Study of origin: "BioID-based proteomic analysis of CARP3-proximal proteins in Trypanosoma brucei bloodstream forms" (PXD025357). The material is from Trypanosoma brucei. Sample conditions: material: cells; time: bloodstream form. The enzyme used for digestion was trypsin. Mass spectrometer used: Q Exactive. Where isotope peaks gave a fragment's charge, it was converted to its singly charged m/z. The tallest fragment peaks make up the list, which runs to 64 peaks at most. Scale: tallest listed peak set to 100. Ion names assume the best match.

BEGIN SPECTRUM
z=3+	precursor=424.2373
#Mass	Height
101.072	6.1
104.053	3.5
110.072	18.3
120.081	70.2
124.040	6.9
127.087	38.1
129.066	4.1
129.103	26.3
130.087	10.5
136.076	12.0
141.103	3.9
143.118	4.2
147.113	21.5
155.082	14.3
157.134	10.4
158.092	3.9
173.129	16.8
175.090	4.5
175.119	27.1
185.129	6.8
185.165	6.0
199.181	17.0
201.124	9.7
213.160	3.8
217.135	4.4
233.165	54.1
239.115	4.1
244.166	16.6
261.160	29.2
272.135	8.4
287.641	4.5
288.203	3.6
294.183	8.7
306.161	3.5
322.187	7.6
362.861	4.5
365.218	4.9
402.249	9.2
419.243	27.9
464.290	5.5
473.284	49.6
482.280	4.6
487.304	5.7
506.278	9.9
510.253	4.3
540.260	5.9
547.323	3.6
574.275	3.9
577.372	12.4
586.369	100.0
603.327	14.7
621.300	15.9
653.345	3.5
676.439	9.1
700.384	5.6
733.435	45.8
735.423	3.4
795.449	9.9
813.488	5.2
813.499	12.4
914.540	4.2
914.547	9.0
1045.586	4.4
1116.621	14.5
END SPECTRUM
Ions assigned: 104.05 = imm. M, 110.07 = imm. H, 120.08 = imm. F, 127.09 = a2, 129.10 = y1-H2O, 130.09 = y1-NH3, 147.11 = y1, 155.08 = b2, 294.18 = y2, 365.22 = y3, 464.29 = y4, 577.37 = y5, 676.44 = y6, 813.50 = y7, 914.55 = y8, 1045.59 = y9, 1116.62 = y10
Shortlist:
1) GPAMTHVLVAFK (0.99)
Modifications: none; Theoretical neutral mass: 1269.6904 Da; Precursor mass error: -0.2 ppm; Explained intensity: 32%; Taxon: Trypanosoma brucei